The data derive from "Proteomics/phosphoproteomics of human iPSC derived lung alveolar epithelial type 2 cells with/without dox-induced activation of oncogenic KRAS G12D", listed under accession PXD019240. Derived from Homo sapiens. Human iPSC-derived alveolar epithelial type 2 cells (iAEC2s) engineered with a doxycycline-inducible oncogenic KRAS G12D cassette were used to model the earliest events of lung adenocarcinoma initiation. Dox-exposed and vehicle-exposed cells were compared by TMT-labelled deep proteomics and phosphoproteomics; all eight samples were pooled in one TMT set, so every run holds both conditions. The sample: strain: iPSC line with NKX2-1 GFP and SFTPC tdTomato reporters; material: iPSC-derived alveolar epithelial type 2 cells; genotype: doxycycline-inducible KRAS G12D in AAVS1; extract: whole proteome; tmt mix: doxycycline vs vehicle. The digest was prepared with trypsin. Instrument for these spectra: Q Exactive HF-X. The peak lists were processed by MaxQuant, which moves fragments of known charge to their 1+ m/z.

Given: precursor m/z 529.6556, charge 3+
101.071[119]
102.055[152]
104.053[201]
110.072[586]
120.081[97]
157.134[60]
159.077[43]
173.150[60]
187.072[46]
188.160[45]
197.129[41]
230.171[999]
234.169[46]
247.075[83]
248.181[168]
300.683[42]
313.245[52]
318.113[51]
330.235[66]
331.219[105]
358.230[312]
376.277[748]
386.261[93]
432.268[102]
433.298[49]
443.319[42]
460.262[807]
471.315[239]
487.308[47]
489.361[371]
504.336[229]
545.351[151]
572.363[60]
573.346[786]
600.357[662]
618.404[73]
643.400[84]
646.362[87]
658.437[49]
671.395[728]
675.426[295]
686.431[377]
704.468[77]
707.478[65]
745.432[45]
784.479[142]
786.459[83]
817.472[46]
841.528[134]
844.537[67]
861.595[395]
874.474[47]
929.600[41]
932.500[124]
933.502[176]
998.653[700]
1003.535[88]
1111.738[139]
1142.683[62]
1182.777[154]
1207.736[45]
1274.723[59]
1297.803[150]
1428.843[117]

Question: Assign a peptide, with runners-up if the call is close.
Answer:
  [TMT6plex]-QIEALQGELK[TMT6plex] | high

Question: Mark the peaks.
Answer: 376.277: y1; 489.361: y2; 618.404: y3; 675.426: y4; 358.230: b1; 471.315: b2; 600.357: b3; 671.395: b4; 784.479: b5; 786.459: y5-NH3; 330.235: a1; 443.319: a2; 572.363: a3; 643.400: a4; 101.071: immonium Q; 102.055: immonium E; 230.171: whole tag

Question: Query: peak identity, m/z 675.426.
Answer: For m/z 675.426, the assignment is y4: the last 4 residues (GELK), charge 1+.

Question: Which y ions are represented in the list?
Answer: y1, y2, y3 and y4.

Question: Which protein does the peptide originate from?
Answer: Early endosome antigen 1 (EEA1, Q15075), residues 974 to 983.